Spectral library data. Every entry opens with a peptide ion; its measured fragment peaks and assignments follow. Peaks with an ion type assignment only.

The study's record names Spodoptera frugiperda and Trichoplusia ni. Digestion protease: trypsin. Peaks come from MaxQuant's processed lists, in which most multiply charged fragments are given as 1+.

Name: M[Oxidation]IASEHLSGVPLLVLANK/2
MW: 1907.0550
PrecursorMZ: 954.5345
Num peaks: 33
110.0716 23 Imm-H
129.1024 58 y1-H2O
130.0863 15 y1-NH3
147.1129 35 y1
183.1490 18 internal PL-CO
211.1441 27 internal PL
213.1597 13 internal LV
233.1317 28 a2
244.1292 18 y2-NH3
258.1448 17 internal LSG
261.1274 30 b2
261.1561 62 y2
324.2296 31 internal PLL
332.1619 22 b3
332.1938 38 y3
423.2969 20 internal VPLL
445.2773 50 y4
544.3464 18 y5
621.2995 15 b6-CH4SO
657.3036 12 a6
685.2960 26 b6
734.3804 17 b7-CH4SO
798.3825 15 b7
867.5652 37 y8
942.4329 15 b9
977.5056 46 b10-CH4SO
1041.5021 100 b10
1110.6945 27 y11
1138.5560 50 b11
1187.6466 18 b12-CH4SO
1223.7732 13 y12
1251.6404 41 b12
1364.7249 34 b13
Certainty: very high, 99%

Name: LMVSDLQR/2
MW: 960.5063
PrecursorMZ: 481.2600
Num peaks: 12
158.0912 8 y1-NH3
175.1191 55 y1
217.1370 84 a2
245.1319 31 b2
286.1508 14 y2-NH3
302.1353 6 internal VSD
303.1775 25 y2
416.2616 47 y3
531.2885 9 y4
618.3206 44 y5
717.3886 100 y6
848.4290 25 y7
Certainty: very high, 99%

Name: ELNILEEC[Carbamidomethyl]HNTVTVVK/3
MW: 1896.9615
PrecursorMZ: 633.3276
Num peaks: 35
110.0716 11 Imm-H
129.1024 35 y1-H2O
130.0865 28 y1-NH3
133.0432 5 Imm-C(cam)
147.1129 50 y1
173.1287 5 y3²⁺
183.1129 15 internal TV-H2O
199.1806 8 internal IL-CO
200.1394 48 internal LN-CO
201.1234 10 internal TV
215.1391 100 a2
225.1234 38 b2-H2O
227.1753 5 internal IL
228.1344 26 internal LN
228.1689 7 y2-H2O
243.1340 30 b2
246.1814 37 y2
339.1665 78 b3-H2O
341.2185 6 internal LNI
345.2497 9 y3
357.1774 16 b3
446.2970 14 y4
452.2511 7 b4-H2O
545.3669 4 y5
593.7964 6 y10²⁺
646.4122 7 y6
760.4559 14 y7
897.5178 21 y8
1057.5458 18 y9
1168.5760 15 y10-H2O
1186.5887 8 y10
1297.6184 23 y11-H2O
1315.6324 22 y11
1428.7145 37 y12
1541.7960 5 y13
Certainty: very high, 99%

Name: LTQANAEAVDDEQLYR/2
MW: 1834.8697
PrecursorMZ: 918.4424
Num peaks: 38
158.0922 6 y1-NH3
172.1078 10 internal QA-CO
175.1190 39 y1
183.0766 8 internal AE-H2O
186.0875 13 internal AN
187.1442 13 a2
197.1284 25 b2-H2O
200.1029 18 internal QA
201.0870 5 internal AE
212.1026 7 internal TQ-H2O
215.1391 13 b2
230.1133 21 internal TQ
257.1250 7 internal ANA
283.1409 5 internal TQA-H2O
301.1514 16 internal TQA
314.1443 8 internal QAN
325.1868 39 b3-H2O
338.1815 17 y2
343.2019 20 b3
414.2356 14 b4
451.2668 13 y3
511.2511 15 b5-NH3
579.3253 23 y4
582.2910 8 b6-NH3
599.3162 6 b6
708.3665 56 y5
823.3929 55 y6
938.4206 70 y7
1037.4899 59 y8
1108.5260 100 y9
1219.5562 21 y10-H2O
1237.5699 82 y10
1308.6084 56 y11
1405.6263 13 y12-NH3
1422.6493 60 y12
1493.6851 48 y13
1603.7385 9 y14-H2O
1604.7144 6 y14-NH3
Certainty: very high, 99%